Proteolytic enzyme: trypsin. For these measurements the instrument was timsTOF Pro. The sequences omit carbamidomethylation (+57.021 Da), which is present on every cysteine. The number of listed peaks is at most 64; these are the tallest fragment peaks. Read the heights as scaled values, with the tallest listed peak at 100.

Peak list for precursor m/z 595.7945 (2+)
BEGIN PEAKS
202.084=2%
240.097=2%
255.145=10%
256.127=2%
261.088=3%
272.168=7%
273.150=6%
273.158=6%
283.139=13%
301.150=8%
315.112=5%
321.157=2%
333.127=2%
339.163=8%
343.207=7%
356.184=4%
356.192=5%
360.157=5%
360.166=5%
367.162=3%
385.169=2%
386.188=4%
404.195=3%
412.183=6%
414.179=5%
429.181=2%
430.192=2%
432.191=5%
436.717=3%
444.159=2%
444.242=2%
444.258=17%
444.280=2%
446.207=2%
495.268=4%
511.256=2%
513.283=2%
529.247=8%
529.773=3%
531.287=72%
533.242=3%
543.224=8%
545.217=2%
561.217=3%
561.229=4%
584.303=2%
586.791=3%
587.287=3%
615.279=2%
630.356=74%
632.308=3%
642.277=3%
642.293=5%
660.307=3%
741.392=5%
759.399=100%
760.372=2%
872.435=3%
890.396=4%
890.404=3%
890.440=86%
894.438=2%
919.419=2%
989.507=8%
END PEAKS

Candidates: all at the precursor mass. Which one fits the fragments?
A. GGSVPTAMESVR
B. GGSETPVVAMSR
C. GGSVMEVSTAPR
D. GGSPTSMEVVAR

Choice C (GGSVMEVSTAPR). Matched b and y ions stand at 4 for A, 2 for B, 14 for C and 2 for D.

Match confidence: firm, 99%
Labelled peaks: y7 759.399, y8 890.440, y6 630.356, y5 531.287, y4 444.258, b4-H2O 283.139, y2-NH3 255.145, b4 301.150, b6-H2O 543.224, y9 989.507, y2 272.168, y3 343.207, a4 273.158, b5-H2O 414.179, internal-VME 360.157, b7-H2O 642.293, y7-H2O 741.392, b5 432.191, b6 561.229, internal-ME 261.088, y10-H2O++ 529.773, y8-H2O 872.435, a7 632.308, y8-H2O++ 436.717, precursor-NH3++ 587.287, a6 533.242, a5 404.195, precursor-H2O++ 586.791, b7 660.307, b10 919.419, b3 202.084, y5-H2O 513.283